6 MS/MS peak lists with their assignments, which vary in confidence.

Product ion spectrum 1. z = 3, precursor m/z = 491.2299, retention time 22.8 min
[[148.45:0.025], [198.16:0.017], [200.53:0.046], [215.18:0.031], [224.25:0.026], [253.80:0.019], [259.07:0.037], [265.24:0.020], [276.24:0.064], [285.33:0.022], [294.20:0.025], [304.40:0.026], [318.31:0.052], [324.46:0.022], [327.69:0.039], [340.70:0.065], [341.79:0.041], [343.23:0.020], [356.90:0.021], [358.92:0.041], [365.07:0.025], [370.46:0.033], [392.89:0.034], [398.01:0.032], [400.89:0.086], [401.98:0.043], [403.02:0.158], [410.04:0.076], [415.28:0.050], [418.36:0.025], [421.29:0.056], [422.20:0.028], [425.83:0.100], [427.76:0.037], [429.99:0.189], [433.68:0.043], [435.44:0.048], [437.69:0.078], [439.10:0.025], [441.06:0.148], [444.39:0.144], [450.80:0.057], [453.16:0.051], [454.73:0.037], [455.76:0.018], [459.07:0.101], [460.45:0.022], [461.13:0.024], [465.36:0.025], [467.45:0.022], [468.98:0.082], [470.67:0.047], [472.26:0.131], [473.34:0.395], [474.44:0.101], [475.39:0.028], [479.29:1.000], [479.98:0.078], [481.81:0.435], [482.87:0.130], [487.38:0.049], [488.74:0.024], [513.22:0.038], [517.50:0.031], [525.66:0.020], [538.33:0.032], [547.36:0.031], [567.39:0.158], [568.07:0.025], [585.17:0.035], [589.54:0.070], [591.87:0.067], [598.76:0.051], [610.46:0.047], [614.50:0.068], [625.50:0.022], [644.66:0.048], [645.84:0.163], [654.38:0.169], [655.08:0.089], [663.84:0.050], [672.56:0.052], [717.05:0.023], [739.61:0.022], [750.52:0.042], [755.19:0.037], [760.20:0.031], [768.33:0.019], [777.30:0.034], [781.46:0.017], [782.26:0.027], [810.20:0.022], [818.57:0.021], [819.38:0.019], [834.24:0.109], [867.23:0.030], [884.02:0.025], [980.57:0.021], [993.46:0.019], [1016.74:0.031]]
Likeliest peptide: none found

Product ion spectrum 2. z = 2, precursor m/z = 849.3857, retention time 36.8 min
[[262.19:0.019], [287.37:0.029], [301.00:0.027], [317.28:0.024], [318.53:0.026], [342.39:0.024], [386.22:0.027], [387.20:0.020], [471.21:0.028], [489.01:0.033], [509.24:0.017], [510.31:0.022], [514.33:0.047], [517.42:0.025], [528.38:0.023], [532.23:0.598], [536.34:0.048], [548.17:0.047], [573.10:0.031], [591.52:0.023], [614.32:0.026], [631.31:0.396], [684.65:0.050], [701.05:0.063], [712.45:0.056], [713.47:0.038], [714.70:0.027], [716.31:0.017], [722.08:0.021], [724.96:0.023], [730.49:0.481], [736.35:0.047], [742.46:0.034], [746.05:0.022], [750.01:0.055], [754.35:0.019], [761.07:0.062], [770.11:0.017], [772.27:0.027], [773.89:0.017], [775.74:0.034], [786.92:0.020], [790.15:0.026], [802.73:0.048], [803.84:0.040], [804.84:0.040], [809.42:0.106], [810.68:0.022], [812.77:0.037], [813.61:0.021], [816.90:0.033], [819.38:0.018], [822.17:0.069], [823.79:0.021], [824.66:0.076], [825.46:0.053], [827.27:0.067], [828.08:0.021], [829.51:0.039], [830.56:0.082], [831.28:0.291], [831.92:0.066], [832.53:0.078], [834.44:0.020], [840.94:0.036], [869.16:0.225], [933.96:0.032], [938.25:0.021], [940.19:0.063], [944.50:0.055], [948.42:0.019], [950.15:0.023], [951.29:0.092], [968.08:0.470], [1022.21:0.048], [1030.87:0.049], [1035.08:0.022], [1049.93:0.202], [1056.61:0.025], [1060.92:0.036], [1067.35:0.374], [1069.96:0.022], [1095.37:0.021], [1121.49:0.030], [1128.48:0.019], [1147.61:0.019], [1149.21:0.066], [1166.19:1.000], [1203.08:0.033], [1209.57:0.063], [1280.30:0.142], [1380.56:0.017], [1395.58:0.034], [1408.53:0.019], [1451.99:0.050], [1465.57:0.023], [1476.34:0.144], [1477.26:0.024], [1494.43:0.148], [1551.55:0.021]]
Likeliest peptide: QSSGENC(+47.98)DVVVNTLGK [0.90]
Matched peaks:
  317.28 y_3
  532.23 y_5
  631.31 y_6
  730.49 y_7
  829.51 y_8
  944.50 y_9
  1095.37 y_10
  1209.57 y_11
  1395.58 y_13
  489.01 b_5
  869.16 b_8
  968.08 b_9
  1067.35 b_10
  1166.19 b_11
  1280.30 b_12
  1494.43 b_14
  614.32 y_6-NH3
  712.45 y_7-H2O
  1465.57 y_14-NH3
  471.21 b_5-H2O
  950.15 b_9-H2O
  951.29 b_9-NH3
  1476.34 b_14-H2O
  1477.26 b_14-H2O isotope

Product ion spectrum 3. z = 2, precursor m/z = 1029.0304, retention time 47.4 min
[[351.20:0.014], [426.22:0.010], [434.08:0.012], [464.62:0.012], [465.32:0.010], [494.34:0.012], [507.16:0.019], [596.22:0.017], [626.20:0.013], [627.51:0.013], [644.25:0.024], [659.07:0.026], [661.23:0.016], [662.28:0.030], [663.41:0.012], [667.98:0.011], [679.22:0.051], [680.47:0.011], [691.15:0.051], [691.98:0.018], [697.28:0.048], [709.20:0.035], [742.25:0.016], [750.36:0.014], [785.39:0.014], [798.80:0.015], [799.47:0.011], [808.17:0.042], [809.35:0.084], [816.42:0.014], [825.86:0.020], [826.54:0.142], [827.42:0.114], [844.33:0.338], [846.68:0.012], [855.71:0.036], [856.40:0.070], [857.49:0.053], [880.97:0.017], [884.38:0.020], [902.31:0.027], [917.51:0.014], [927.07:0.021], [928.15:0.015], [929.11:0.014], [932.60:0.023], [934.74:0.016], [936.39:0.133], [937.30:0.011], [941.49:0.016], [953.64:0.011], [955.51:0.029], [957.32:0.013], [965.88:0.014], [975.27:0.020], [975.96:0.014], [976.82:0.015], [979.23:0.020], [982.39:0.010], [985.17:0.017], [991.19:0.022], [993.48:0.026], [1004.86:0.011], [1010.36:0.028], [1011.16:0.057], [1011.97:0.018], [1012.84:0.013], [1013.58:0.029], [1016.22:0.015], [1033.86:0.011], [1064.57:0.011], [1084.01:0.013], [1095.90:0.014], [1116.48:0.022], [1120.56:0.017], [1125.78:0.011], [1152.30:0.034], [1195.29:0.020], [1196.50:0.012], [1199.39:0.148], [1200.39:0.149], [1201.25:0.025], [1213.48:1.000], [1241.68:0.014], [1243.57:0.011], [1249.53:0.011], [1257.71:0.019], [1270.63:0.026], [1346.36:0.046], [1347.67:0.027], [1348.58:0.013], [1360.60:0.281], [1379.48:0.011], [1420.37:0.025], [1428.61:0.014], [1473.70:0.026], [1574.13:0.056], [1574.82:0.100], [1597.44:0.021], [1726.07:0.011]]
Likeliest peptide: ANPTVTLFPPSSE(+14.02)ELQANK [0.40] or ANPTVTLFPPSSEE(+14.02)LQANK [0.40]
The site of the modification is ambiguous.
Matched peaks for the first candidate:
  1116.48 y_10
  1213.48 y_11
  1360.60 y_12
  1473.70 y_13
  1574.82 y_14
  936.39 y_17^2+
  993.48 y_18^2+
  697.28 b_7
  844.33 b_8
  679.22 b_7-H2O
  826.54 b_8-H2O

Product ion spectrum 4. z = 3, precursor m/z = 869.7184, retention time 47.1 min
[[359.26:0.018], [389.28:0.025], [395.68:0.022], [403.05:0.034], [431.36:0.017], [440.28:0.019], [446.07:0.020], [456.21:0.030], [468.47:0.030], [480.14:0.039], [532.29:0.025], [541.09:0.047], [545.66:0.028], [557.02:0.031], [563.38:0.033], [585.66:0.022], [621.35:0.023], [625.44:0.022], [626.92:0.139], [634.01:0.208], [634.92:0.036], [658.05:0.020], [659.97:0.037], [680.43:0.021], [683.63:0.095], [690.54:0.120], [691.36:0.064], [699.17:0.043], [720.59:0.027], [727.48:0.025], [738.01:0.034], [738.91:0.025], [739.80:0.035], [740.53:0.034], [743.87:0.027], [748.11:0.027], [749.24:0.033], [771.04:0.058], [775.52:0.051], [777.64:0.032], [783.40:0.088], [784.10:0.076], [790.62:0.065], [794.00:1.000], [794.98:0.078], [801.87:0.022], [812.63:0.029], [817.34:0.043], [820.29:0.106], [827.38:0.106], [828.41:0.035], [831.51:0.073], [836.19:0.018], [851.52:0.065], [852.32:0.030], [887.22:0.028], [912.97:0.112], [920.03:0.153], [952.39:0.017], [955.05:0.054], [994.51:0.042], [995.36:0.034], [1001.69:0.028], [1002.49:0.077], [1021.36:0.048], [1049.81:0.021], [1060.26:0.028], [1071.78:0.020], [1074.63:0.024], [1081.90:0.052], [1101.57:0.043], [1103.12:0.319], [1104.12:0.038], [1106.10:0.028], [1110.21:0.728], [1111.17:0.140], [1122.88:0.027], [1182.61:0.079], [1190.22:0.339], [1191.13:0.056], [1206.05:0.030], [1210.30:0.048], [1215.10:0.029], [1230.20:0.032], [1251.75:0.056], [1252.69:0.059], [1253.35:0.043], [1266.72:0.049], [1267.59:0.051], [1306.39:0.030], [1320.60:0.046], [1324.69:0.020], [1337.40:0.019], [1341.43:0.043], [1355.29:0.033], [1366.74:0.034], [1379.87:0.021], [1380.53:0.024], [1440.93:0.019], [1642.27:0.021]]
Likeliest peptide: DLC(+57.02)GC(+57.02)YSVSSVLPGC(+57.02)AE(+14.02)PWNHGK [0.85]
Matched peaks:
  952.39 y_8
  1266.72 y_11
  634.01 y_11^2+
  690.54 y_12^2+
  783.40 y_14^2+
  827.38 y_15^2+
  920.03 y_17^2+
  1001.69 y_18^2+
  1110.21 y_20^2+
  1190.22 y_21^2+
  794.00 y_21^3+
  389.28 b_3

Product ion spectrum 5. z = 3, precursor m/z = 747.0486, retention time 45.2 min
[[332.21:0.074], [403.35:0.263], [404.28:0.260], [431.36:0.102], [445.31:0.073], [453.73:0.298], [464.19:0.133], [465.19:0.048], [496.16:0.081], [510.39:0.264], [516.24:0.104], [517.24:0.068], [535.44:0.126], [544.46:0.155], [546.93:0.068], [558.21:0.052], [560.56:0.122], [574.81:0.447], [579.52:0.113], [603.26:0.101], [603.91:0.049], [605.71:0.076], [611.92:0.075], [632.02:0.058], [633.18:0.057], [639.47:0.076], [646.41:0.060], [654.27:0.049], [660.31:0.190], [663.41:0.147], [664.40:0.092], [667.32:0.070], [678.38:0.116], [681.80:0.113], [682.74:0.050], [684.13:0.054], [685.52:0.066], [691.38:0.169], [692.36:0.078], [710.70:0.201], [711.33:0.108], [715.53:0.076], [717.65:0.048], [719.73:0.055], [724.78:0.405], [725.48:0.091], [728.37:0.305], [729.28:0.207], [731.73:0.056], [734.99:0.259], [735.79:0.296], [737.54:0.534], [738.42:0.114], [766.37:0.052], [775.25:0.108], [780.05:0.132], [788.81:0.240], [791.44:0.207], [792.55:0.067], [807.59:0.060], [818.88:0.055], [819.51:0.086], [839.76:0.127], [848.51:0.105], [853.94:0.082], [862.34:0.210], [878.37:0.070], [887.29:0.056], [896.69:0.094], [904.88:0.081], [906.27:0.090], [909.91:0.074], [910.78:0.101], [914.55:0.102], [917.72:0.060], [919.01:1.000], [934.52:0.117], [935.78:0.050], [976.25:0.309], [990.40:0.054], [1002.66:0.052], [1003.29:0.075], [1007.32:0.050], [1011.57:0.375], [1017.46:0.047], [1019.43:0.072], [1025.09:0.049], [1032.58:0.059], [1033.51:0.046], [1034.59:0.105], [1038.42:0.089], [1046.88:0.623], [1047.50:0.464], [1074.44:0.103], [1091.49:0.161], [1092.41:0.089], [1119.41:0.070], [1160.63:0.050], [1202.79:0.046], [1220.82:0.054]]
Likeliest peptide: unassigned

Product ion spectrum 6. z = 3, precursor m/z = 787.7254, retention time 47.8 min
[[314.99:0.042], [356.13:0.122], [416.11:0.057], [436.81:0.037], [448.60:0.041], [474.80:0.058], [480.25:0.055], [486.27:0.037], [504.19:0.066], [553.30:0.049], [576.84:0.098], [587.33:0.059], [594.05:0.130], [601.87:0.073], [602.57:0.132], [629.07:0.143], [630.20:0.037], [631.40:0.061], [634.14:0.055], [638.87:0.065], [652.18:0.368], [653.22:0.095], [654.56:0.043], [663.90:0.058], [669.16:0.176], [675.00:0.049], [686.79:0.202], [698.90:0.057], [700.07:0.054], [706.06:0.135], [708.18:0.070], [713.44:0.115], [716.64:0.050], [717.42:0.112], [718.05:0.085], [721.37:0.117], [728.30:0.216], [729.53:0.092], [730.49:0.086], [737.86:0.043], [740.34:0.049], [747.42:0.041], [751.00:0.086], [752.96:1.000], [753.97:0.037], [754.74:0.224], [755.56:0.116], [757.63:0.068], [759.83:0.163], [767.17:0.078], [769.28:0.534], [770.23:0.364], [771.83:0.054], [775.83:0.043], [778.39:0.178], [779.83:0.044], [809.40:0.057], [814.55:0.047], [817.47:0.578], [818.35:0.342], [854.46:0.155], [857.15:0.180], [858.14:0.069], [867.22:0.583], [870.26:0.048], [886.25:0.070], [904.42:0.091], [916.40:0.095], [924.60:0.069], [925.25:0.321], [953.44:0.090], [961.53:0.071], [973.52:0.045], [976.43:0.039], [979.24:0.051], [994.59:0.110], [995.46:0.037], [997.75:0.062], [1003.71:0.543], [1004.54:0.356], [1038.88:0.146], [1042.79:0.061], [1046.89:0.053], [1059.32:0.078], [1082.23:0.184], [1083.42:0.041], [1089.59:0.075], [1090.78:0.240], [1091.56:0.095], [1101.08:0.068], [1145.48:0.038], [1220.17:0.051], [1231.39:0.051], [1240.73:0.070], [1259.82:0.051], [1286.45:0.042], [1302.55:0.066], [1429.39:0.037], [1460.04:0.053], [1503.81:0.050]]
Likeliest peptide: LAGKPTHVNVSVVMAEVDGTC(+71.04)Y [0.90]
Matched peaks:
  356.13 y_2
  629.07 y_5
  728.30 y_6
  857.15 y_7
  1059.32 y_9
  602.57 b_12^2+
  1302.55 b_13
  652.18 b_13^2+
  717.42 b_14^2+
  752.96 b_15^2+
  817.47 b_16^2+
  867.22 b_17^2+
  924.60 b_18^2+
  953.44 b_19^2+
  1003.71 b_20^2+
  1090.78 b_21^2+
  994.59 b_20-H2O^2+
  630.20 y_5 isotope
  858.14 y_7 isotope

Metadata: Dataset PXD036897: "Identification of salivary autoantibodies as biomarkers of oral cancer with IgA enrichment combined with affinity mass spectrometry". Derived from Homo sapiens. Salivary IgA was captured on peptide M agarose and incubated with OECM-1/SCC4 lysate. Bound antigens were separated by SDS-PAGE, each lane cut into 10 slices, and in-gel trypsin digested. Nano C18 LC-MS/MS was run on an LTQ Orbitrap XL with top-6 DDA. Digestion enzyme: trypsin. Instrument: LTQ Orbitrap XL, CID. Fragment masses are of low resolution, good to about 0.5 m/z.